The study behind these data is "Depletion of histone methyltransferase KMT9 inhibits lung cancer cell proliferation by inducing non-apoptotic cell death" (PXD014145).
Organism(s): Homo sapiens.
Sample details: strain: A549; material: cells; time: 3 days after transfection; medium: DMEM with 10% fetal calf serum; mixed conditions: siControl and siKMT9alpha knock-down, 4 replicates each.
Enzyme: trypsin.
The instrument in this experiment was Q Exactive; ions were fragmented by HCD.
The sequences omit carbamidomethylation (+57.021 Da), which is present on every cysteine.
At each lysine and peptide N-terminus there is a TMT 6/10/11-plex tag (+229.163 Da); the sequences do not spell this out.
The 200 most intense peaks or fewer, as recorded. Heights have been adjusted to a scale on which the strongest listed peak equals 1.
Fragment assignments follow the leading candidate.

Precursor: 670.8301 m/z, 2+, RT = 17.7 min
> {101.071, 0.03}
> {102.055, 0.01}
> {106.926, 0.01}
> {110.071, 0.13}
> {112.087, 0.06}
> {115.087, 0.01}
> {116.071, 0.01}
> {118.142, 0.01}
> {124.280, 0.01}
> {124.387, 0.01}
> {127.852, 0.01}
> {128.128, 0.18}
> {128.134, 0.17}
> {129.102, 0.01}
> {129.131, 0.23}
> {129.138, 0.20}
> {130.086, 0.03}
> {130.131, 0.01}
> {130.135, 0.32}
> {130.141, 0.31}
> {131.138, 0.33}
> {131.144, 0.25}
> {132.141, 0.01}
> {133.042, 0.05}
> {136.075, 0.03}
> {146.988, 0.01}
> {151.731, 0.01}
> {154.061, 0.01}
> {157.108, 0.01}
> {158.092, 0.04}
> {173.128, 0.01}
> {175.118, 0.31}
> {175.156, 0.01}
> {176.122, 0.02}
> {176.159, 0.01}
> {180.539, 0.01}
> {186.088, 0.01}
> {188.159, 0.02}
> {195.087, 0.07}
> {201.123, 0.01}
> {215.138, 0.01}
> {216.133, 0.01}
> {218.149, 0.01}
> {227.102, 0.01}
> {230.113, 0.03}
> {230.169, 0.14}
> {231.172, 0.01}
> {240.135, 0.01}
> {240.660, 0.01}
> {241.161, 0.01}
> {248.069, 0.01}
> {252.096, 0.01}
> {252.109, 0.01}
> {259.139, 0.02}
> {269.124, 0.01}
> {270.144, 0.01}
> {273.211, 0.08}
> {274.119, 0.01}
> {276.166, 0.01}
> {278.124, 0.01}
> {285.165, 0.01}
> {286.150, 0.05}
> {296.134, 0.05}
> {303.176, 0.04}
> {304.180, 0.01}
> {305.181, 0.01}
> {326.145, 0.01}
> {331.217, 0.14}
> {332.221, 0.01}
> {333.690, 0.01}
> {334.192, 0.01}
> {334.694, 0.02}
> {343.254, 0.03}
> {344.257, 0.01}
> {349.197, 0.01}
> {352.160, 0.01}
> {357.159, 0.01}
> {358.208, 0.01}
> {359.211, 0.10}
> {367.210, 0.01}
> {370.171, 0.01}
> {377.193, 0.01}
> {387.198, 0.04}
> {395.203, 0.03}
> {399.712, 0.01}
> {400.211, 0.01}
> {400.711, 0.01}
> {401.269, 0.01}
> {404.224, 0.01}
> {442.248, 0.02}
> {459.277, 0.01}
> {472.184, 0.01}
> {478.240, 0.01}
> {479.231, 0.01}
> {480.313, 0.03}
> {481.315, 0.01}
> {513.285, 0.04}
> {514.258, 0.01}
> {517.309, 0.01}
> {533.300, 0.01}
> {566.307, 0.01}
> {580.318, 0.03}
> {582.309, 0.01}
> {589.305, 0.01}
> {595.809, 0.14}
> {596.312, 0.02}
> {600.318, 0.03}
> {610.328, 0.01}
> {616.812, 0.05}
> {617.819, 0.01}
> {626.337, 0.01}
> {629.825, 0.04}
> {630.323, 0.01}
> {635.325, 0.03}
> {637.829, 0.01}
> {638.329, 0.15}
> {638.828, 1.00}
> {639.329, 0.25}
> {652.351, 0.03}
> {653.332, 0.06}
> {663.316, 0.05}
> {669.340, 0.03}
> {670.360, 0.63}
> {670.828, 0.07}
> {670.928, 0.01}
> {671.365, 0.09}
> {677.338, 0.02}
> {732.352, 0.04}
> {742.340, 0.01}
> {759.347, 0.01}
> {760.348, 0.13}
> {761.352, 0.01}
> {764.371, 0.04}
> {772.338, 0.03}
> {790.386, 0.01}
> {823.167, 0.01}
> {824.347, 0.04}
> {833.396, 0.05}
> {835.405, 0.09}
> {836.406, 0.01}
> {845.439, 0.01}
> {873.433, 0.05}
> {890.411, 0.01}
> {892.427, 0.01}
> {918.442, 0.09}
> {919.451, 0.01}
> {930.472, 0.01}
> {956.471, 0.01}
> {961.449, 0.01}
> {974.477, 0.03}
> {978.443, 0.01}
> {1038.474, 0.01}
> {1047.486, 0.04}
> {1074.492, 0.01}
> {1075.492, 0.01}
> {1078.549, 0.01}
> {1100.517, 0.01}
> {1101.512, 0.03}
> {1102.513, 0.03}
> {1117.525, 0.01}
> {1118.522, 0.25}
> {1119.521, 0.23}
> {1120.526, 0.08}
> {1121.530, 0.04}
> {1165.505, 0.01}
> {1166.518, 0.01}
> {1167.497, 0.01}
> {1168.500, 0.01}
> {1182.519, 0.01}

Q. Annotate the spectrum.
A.
101.071,immonium Q
102.055,immonium E
112.087,immonium R-NH3
128.128,reporter ion
128.134,reporter ion
129.131,reporter ion
129.138,reporter ion
130.131,reporter ion
130.135,reporter ion
130.141,reporter ion
131.138,reporter ion
131.144,reporter ion
132.141,reporter ion 13C
133.042,immonium C(cam)
157.108,y1-H2O
158.092,y1-NH3
175.118,y1
176.122,y1 13C
230.169,intact tag
231.172,intact tag 13C
285.165,y2-H2O
286.150,y2-NH3
303.176,y2
304.180,y2 13C
331.217,a1
332.221,a1 13C
359.211,b1
387.198,y3-NH3
404.224,y3
442.248,b2-CH4SO
513.285,b3-CH4SO
517.309,y4
600.318,b4-CH4SO
638.828,precursor-CH4SO 2+
639.329,precursor-CH4SO 2+ 13C
670.828,precursor 2+
677.338,y5
760.348,b5-CH4SO
761.352,b5-CH4SO 13C
764.371,y6
824.347,b5
835.405,y7
836.406,y7 13C
873.433,b6-CH4SO
918.442,y8-CH4SO
919.451,y8-CH4SO 13C
974.477,b7-CH4SO
1038.474,b7

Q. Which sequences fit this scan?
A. EM[Oxidation]ASCITQR
Match confidence: near certain

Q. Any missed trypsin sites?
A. No missed cleavages.